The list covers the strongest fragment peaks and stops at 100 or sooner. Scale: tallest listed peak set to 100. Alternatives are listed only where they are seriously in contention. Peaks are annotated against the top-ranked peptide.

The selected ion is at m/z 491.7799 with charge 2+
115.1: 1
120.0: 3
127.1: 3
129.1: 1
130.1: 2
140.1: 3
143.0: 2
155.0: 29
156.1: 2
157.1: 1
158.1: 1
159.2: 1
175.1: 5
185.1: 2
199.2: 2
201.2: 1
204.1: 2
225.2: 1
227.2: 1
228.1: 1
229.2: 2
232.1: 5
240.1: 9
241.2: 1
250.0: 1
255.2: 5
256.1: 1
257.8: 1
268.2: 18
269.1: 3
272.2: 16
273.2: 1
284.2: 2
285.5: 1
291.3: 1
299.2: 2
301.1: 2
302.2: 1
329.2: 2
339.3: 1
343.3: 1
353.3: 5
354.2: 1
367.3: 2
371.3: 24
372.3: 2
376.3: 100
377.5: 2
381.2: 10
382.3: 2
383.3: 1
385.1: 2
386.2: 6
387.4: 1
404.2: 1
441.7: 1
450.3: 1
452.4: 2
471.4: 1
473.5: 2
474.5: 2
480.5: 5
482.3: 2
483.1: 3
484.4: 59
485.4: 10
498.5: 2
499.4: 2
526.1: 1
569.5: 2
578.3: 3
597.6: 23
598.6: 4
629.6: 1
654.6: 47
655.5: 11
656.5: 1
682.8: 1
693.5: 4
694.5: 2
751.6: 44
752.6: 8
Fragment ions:
- y1, 175.1
- a2, 204.1
- b2, 232.1
- y2-NH3, 255.2
- y2, 272.2
- y5^2, 299.2
- y3-H2O, 353.3
- y3-H2O M+1, 354.2
- y3, 371.3
- y3 M+1, 372.3
- y7^2, 376.3
- b4, 386.2
- b4 M+1, 387.4
- y4, 484.4
- y4 M+1, 485.4
- y5, 597.6
- y5 M+1, 598.6
- y6, 654.6
- y6 M+1, 655.5
- b7-H2O, 693.5
- b7-H2O M+1, 694.5
- y7, 751.6
- y7 M+1, 752.6
Peptide call: [+43.0058]-GMPGIIVPR
Match probability: 85%
Not ruled out: nothing close
Monoisotopic mass: 981.5430 Da
Error: +2.3 ppm
Intensity explained: 71%
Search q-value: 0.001
Neutral mass: 981.545 Da

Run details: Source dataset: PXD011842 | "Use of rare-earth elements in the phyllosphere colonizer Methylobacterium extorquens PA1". Organism: Methylorubrum extorquens PA1. Protease for the digest: trypsin. Tandem mass spectra were obtained on Orbitrap Fusion by means of HCD fragmentation. Fragment m/z values are accurate only to about 0.5.